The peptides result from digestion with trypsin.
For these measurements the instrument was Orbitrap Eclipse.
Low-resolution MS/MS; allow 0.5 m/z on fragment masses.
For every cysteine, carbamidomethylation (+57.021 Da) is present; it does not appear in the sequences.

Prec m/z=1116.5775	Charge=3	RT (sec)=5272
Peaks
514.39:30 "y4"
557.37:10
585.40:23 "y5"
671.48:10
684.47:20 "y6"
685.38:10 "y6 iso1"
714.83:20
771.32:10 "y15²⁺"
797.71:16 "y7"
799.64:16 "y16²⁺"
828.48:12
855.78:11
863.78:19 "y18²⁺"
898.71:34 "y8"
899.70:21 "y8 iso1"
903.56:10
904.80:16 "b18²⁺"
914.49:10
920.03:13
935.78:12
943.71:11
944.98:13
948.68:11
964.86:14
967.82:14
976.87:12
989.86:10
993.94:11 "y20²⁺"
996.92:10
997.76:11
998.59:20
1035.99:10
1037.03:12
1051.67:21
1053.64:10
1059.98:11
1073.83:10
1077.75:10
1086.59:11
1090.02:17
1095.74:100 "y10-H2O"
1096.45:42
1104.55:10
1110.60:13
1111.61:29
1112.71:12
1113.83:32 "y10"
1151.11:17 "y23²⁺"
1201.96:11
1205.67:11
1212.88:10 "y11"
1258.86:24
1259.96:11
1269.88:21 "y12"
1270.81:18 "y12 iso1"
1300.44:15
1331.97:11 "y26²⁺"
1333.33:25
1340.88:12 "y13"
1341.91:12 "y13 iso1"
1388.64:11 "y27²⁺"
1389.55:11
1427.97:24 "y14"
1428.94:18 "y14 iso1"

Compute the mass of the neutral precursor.
3346.711 Da, found by subtracting 1.00728 from the m/z and multiplying the difference by 3.

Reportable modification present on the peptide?
Yes. Present: oxidation on M8.

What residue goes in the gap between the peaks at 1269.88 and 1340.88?
The interval measures 71.00 and matches alanine (A), residue mass 71.04.

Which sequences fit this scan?
GNADSQLM[Oxidation]NTAKDFLAGGISAGVSKTIVAPIER
Match probability: 0.99
Next best: nothing close